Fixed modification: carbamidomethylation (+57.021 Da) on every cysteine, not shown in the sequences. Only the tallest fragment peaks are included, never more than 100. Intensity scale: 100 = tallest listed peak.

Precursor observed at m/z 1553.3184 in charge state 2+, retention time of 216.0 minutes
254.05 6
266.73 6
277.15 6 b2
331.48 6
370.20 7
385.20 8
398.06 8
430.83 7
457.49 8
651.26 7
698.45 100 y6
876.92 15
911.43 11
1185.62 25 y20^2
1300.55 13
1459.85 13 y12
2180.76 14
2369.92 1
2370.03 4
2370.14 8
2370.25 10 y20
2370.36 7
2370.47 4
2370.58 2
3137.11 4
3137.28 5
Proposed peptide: YLGSLTTPPCTENVLWTVFIDPVLITR, about even
Precursor neutral mass: 3104.622 Da

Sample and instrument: This sample is of Schistosoma mansoni origin. Sample conditions: material: male head; time: adult, 45 days after mouse infection; sex: male. Digest: trypsin.